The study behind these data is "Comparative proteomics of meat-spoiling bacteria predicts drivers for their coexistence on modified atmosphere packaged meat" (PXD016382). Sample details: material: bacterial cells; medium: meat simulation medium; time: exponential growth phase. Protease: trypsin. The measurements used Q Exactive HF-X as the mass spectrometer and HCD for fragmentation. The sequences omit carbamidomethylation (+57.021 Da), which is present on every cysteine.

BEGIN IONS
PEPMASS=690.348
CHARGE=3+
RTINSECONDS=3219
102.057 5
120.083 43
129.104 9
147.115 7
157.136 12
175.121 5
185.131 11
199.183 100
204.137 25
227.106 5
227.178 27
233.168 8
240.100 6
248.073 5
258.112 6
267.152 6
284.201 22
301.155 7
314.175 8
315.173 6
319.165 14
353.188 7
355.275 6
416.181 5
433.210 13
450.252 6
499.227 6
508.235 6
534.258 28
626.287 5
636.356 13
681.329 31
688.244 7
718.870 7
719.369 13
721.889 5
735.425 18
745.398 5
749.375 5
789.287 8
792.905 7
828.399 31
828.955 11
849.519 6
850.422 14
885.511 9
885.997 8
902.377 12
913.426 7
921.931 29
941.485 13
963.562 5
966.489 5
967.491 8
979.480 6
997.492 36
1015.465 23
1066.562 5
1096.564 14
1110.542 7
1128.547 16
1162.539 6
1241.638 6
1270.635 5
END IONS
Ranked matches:
* LISCSTHDTLLFFTNN[Deamidated]GK (98%)
Bond coverage: 10 of 17 | Precursor neutral mass: 2068.022 Da
Ions assigned:
120.083	imm. F
129.104	y1-H2O
147.115	y1
199.183	a2
204.137	y2
227.178	b2
248.073	int(SC)
301.155	y3-H2O
319.165	y3
416.181	y4-NH3
433.210	y4
499.227	b9-H2O 2+
508.235	b9 2+
534.258	y5
681.329	y6
828.399	y7
913.426	y16-NH3 2+
921.931	y16 2+
941.485	y8
1015.465	b9
1110.542	b10-H2O
1128.547	b10
1241.638	b11